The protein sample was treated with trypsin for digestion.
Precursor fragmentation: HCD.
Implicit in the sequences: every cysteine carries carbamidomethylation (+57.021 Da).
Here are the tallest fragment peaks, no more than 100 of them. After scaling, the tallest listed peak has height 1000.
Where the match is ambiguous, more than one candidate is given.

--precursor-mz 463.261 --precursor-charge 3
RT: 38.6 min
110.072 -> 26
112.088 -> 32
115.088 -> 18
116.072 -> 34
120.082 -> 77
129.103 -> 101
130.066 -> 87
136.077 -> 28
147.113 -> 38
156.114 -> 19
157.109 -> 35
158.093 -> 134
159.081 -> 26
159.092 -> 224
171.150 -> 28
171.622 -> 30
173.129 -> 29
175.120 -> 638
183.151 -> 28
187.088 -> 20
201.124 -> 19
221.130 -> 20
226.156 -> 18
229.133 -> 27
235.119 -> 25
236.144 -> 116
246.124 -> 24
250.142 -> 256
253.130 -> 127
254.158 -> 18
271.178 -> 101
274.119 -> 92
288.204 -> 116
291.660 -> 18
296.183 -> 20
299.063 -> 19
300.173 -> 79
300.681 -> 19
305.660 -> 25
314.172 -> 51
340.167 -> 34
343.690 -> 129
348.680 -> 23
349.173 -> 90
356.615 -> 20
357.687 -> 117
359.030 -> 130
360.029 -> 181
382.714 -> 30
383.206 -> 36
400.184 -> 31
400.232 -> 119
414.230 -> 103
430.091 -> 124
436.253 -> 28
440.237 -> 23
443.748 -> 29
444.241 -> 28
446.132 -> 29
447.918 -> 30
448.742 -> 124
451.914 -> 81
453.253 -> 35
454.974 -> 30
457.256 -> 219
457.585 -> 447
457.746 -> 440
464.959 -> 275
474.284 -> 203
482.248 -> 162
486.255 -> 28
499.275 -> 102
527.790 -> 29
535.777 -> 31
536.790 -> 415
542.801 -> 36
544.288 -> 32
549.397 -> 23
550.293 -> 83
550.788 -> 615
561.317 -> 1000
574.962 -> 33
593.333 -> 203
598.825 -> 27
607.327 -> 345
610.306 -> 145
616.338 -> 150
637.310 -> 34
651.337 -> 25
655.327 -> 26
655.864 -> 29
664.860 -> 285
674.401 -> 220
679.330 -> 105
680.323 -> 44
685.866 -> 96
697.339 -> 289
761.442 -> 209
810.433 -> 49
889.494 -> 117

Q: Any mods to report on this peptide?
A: Nope.

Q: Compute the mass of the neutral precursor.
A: 1386.761 Da; that is (m/z − 1.00728) times 3.

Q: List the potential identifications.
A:
1. RRGEQSISWLR | 99%

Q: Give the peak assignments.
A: 561.317 is y4 | 175.120 is y1 | 550.788 is b9(2+) | 457.585 is precursor-NH3(3+) | 457.746 is b8(2+) | 607.327 is b10(2+) | 697.339 is b6-NH3 | 250.142 is b4(2+) | 159.092 is imm W | 674.401 is y5 | 457.256 is precursor-H2O(3+) | 761.442 is y6 | 474.284 is y3 | 482.248 is b4-NH3 | 616.338 is y10(2+) | 610.306 is b5-NH3 | 158.093 is y1-NH3 | 448.742 is b8-H2O(2+) | 889.494 is y7 | 357.687 is b6(2+) | 288.204 is y2 | 414.230 is b7(2+) | 499.275 is b4 | 271.178 is y2-NH3 | 274.119 is internal SW | 349.173 is b6-NH3(2+) | 300.173 is internal WL | 314.172 is b5(2+) | 810.433 is b7-NH3 | 157.109 is b2(2+) | 112.088 is imm R-NH3 | 544.288 is y4-NH3 | 173.129 is internal SI-CO | 229.133 is y3-NH3(2+) | 305.660 is b5-NH3(2+) | 246.124 is internal SW-CO | 348.680 is b6-H2O(2+) | 296.183 is b2-NH3 | 201.124 is internal SI